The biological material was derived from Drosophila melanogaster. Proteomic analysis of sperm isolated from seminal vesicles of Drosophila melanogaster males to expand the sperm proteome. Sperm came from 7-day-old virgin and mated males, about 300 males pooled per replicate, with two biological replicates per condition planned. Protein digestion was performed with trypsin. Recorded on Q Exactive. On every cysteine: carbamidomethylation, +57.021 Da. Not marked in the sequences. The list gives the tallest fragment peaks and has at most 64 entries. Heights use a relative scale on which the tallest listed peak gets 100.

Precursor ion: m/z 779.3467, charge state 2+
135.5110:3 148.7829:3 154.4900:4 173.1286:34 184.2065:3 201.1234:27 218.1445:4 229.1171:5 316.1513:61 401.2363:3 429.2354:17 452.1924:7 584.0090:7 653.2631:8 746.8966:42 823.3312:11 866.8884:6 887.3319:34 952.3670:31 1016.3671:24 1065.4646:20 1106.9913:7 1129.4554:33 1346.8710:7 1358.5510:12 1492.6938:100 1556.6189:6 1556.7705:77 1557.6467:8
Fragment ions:
mz,ion
452.1924,y3
653.2631,y5
887.3319,y7
1016.3671,y8
1129.4554,y9
201.1234,b2
316.1513,b3
429.2354,b4
823.3312,y7-CH4SO
1065.4646,y9-CH4SO
173.1286,a2
401.2363,a4
229.1171,ID internal
First choice: SIDIIESM[+15.9949]NSM[+31.9898]NR (strong, 85%)
Chemical formula: C60H104N18O26S2
Theoretical neutral mass: 1556.6811 Da
Intensity explained: 47%
Bond coverage: 7 of 12
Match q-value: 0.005
Precursor neutral mass: 1556.679 Da